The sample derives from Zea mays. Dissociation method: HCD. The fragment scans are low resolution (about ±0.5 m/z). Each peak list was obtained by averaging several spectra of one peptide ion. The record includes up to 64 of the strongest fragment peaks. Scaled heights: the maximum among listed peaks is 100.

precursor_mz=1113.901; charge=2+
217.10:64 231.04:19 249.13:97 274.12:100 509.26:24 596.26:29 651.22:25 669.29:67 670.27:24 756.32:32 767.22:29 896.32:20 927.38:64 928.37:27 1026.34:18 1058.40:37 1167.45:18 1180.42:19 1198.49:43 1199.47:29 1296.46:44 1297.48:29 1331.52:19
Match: AAEPEEES[Phospho]DEEMGFSLFDD
Match probability: 0.90
Formula: C90H128N19O43PS
Explained intensity: 41%
Bonds covered: 6 of 18
Peak annotations:
  231.04 y2-H2O
  249.13 y2
  509.26 y4
  596.26 y5
  756.32 b7
  1167.45 b10
  1198.49 b11-H3PO4
  1199.47 b11-H3PO4 13C
  1296.46 b11
  1297.48 b11 13C